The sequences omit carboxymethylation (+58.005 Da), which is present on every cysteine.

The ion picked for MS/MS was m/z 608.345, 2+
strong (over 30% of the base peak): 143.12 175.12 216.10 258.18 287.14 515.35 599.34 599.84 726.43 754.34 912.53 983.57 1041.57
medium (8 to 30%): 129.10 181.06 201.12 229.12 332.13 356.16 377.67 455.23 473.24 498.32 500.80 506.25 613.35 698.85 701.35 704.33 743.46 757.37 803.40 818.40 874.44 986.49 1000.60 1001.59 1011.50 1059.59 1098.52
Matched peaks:
- y(1), 175.12
- y(4), 515.35
- y(6), 743.46
- y(9), 1000.60
- y(9)++, 500.80
- b(2), 216.10
- b(3), 287.14
- b(5), 473.24
- b(7), 701.35
- b(10), 1041.57
- y(4)-NH3, 498.32
- y(5)-NH3, 613.35
- y(6)-NH3, 726.43
- y(8)-NH3, 912.53
- y(9)-NH3, 983.57
- b(4)-H2O, 356.16
- b(5)-H2O, 455.23
- p-H2O++, 599.34
- p-NH3++, 599.84
- internal LD-CO, 201.12
- internal LD, 229.12
Candidate: SQASVLDAIRR
Confidence: 0.99
Could also be: nothing close
Modified residues: none
Formula: C50H90N18O17
Calculated mass: 1214.6731 Da
Matched intensity: 63%
Cleavages seen: 5 of 10
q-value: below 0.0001
Neutral mass: 1214.675 Da
Looks chimeric with: GIEQAVQSHAVAEEEAR/3 at m/z 608.64, with y(6) 704.33, y(7) 803.40, y(8) 874.44, y(9) 1011.50

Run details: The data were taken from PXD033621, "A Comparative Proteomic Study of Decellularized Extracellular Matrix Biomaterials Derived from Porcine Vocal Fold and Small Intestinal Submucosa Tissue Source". The analysed material came from Sus scrofa. Enzyme used for proteolysis: trypsin. Instrument = Orbitrap Fusion.